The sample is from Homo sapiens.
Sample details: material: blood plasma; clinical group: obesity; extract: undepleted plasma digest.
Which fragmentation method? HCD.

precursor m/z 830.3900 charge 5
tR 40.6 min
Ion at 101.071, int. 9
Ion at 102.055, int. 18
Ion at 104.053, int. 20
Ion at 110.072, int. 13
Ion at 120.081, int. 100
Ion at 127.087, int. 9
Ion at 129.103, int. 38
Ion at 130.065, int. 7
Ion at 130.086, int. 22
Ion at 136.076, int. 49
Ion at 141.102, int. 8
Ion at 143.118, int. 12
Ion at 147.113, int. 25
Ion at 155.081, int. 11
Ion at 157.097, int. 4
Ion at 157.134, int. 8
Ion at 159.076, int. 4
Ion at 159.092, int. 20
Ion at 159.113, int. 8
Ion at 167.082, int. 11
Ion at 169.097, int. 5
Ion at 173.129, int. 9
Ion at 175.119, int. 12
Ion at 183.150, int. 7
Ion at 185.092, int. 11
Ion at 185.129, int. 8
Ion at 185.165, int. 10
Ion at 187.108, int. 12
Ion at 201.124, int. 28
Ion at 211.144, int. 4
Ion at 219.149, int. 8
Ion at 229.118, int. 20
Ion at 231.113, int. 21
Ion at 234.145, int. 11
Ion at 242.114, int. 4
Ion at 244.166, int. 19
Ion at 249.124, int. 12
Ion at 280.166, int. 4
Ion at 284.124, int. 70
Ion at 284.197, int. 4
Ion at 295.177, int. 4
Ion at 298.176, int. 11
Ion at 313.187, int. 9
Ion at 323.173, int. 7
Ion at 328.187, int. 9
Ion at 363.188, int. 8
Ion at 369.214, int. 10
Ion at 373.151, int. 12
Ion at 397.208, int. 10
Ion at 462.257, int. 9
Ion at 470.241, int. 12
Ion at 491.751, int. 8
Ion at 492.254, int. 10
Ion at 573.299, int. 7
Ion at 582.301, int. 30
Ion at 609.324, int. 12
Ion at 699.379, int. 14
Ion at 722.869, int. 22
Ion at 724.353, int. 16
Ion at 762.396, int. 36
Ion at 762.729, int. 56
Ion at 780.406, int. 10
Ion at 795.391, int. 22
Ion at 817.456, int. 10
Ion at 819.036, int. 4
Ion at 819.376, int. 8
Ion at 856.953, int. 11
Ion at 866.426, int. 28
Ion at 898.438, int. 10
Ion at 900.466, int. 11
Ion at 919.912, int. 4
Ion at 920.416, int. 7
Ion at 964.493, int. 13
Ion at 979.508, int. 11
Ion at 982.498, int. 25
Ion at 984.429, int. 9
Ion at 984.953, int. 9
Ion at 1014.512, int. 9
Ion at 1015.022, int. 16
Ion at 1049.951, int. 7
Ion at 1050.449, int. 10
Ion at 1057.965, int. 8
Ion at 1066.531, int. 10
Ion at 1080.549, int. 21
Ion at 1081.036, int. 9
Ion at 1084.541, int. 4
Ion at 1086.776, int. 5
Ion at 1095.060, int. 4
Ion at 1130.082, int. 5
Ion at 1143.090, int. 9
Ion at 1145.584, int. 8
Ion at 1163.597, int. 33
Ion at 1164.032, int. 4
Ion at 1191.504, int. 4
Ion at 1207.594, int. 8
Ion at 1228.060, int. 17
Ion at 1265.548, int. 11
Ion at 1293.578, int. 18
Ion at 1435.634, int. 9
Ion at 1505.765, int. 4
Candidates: {"C[Carbamidomethyl]C[Carbamidomethyl]EKPLLEKSHC[Carbamidomethyl]IAEVENDEM[Oxidation]PADLPSLAADFVESK": "highly likely, 90%"}
PTMs: carbamidomethylation on C1, carbamidomethylation on C2, carbamidomethylation on C12 and oxidation on M21
Formula: C175H279N45O63S4
Calculated monoisotopic mass: 4146.8894 Da
Precursor mass error: +5.8 ppm
Intensity explained: 41%
Source protein: Albumin (ALB, P02768)
Residues: 302-337
Species: Homo sapiens
Precursor neutral mass: 4146.914 Da
Interpreted peaks:
147.113 → y1+
234.145 → y2+
363.188 → y3+
462.257 → y4+
609.324 → y5+
724.353 → y6+
795.391 → y7+
866.426 → y8+
979.508 → y9+
1163.597 → y11+
582.301 → y11++
780.406 → y15++
129.103 → y1-H2O+
130.086 → y1-NH3+
1145.584 → y11-H2O+
573.299 → y11-H2O++
722.869 → y14-H2O++
919.912 → b15-NH3++
280.166 → int(LPS-H2O)
284.124 → int(PAD)
298.176 → int(LPS)
369.214 → int(PSLA)
397.208 → int(PADL)
102.055 → imm. E
104.053 → imm. M
110.072 → imm. H
120.081 → imm. F
920.416 → b15-NH3++ isotope